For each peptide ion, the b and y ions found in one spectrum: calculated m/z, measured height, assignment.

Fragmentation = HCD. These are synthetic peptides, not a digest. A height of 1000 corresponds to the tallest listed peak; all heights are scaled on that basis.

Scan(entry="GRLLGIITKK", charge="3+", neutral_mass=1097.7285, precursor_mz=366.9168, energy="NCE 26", m_z=[723.49, 659.45, 610.40, 602.42, 497.32, 489.34, 440.30, 376.26, 330.23, 327.21, 305.71, 301.72, 275.21, 249.16, 245.17, 214.13, 188.63, 147.11], I=[20, 90, 500, 40, 1000, 620, 80, 490, 30, 130, 10, 30, 120, 20, 180, 50, 10, 60], assignment=["b7", "y6", "b6", "y5", "b5", "y4", "b4", "y3", "y6++", "b3", "b6++", "y5++", "y2", "b5++", "y4++", "b2", "y3++", "y1"])

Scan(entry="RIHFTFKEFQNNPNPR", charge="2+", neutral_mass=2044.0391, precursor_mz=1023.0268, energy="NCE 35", m_z=[1775.86, 1638.80, 1562.79, 1491.73, 1390.69, 1243.62, 1115.52, 1059.57, 986.48, 944.98, 888.43, 887.44, 839.41, 802.44, 781.90, 597.31, 554.32, 483.27, 272.17, 270.19, 175.12], I=[286, 500, 357, 571, 286, 428, 428, 428, 714, 428, 500, 500, 214, 286, 428, 286, 357, 1000, 929, 286, 428], assignment=["y14", "y13", "b12", "y12", "y11", "y10", "y9", "b8", "y8", "y15++", "y14++", "b14++", "y7", "b6", "b12++", "y5", "b4", "y4", "y2", "b2", "y1"])

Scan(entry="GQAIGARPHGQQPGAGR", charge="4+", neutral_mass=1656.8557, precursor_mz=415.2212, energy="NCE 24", m_z=[888.48, 770.39, 701.38, 644.83, 616.32, 601.31, 585.31, 537.28, 534.29, 491.60, 473.25, 467.92, 457.25, 444.74, 430.23, 411.22, 401.21, 360.20, 358.52, 303.18, 257.12, 232.14, 229.13, 186.09], I=[10, 20, 20, 510, 20, 150, 50, 80, 10, 1000, 60, 170, 560, 60, 90, 90, 20, 210, 30, 70, 60, 40, 250, 260], assignment=["b9", "y8", "y14++", "y13++", "y12++", "b12++", "y6", "b11++", "y16+++", "y15+++", "b10++", "y14+++", "y5", "b9++", "y13+++", "y12+++", "b12+++", "y4", "b11+++", "y3", "b3", "y2", "y5++", "b2"])

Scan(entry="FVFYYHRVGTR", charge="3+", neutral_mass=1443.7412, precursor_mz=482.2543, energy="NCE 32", m_z=[649.34, 599.81, 526.28, 444.74, 432.26, 363.21, 333.19, 247.14, 175.12], I=[180, 1000, 200, 100, 30, 40, 20, 70, 40], assignment=["y10++", "y9++", "y8++", "y7++", "y4", "y6++", "y3", "b2", "y1"])

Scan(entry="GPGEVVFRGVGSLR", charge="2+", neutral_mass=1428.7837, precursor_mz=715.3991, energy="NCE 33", m_z=[1255.68, 1142.60, 1055.56, 998.54, 990.58, 899.47, 891.52, 842.45, 686.89, 686.35, 638.36, 609.85, 588.35, 545.33, 539.28, 531.32, 495.80, 446.26, 440.21, 432.26, 375.24, 372.73, 341.15, 288.20, 212.10, 175.12, 155.08], I=[220, 110, 40, 120, 30, 30, 40, 140, 100, 70, 120, 40, 480, 710, 100, 70, 80, 70, 170, 130, 40, 30, 390, 50, 210, 1000, 220], assignment=["b13", "b12", "b11", "b10", "y9", "b9", "y8", "b8", "y13++", "b7", "y12++", "y11++", "y6", "y10++", "b6", "y5", "y9++", "y8++", "b5", "y4", "y3", "y7++", "b4", "y2", "b3", "y1", "b2"])

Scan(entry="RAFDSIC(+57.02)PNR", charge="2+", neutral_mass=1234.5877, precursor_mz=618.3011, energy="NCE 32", m_z=[1079.49, 1061.48, 1008.46, 947.44, 861.39, 850.39, 746.36, 690.36, 659.33, 577.27, 546.25, 490.24, 474.22, 431.20, 425.70, 386.21, 375.21, 345.68, 228.15, 175.12], I=[250, 140, 110, 10, 90, 310, 1000, 220, 50, 90, 80, 1000, 30, 10, 10, 120, 40, 10, 30, 350], assignment=["y9", "b9", "y8", "b8", "y7", "b7", "y6", "b6", "y5", "b5", "y4", "b4", "b8++", "y7++", "b7++", "y3", "b3", "b6++", "b2", "y1"])

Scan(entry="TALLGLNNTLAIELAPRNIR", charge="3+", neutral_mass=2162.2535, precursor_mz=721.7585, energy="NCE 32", m_z=[1152.68, 996.09, 968.56, 939.55, 883.01, 854.50, 839.52, 797.95, 740.93, 683.91, 655.40, 633.39, 576.85, 456.28, 399.26, 286.18, 175.12, 173.09], I=[10, 80, 10, 370, 1000, 180, 20, 340, 110, 70, 10, 60, 40, 30, 20, 300, 40, 260], assignment=["y10", "y18++", "y8", "y17++", "y16++", "y15++", "y7", "y14++", "y13++", "y12++", "y5", "y11++", "y10++", "b5", "b4", "b3", "y1", "b2"])

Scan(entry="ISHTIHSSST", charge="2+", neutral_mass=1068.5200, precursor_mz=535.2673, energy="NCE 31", m_z=[956.44, 869.41, 732.35, 518.22, 478.73, 475.74, 439.23, 435.21, 432.22, 388.71, 366.68, 345.19, 338.18, 207.10, 201.12, 120.07], I=[150, 230, 430, 240, 1000, 210, 230, 710, 190, 250, 360, 200, 230, 410, 210, 330], assignment=["y9", "y8", "y7", "y5", "y9++", "b9++", "b4", "y8++", "b8++", "b7++", "y7++", "b6++", "b3", "y2", "b2", "y1"])